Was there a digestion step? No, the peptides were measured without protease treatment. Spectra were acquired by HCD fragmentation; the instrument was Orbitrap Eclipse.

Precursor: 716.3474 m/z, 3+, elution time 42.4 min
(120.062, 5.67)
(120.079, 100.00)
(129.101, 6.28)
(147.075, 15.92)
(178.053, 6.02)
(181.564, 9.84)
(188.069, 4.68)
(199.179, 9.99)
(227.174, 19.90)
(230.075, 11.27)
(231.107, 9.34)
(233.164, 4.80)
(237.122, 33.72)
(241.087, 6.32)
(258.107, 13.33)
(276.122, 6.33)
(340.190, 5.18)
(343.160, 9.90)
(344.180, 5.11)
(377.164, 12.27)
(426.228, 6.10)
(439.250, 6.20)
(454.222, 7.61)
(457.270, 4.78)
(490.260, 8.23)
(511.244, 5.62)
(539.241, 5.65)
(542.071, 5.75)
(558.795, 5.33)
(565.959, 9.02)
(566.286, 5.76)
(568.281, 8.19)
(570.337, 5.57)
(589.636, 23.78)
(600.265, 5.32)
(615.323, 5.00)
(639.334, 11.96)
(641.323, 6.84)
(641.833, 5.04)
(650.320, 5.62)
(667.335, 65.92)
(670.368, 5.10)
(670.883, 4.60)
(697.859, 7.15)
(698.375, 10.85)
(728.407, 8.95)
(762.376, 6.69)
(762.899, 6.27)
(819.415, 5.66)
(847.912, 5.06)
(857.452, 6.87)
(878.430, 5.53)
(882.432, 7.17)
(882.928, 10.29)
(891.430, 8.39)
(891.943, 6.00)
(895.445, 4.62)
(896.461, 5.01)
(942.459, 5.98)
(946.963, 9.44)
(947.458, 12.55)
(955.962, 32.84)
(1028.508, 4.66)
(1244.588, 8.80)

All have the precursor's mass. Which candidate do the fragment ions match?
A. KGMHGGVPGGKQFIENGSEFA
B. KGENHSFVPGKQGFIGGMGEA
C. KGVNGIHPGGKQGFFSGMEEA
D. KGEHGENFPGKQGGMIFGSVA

The answer is KGMHGGVPGGKQFIENGSEFA, option A. Matched b and y ion counts: 11 for A, 1 for B, 1 for C and 0 for D.

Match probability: 99%
Assignments: imm. F at 120.08, y2 at 237.12, b6-NH3++ at 276.12, a4 at 426.23, b4 at 454.22, b5 at 511.24, b12-H2O++ at 558.80, internal PGGKQF at 615.32, a7 at 639.33, b13++ at 641.32, b7 at 667.34, b14++ at 697.86, b16++ at 819.42, b17++ at 847.91, b10 at 878.43, b18-H2O++ at 882.43, b18-NH3++ at 882.93, b18++ at 891.43, b19-H2O++ at 946.96, b19-NH3++ at 947.46, b19++ at 955.96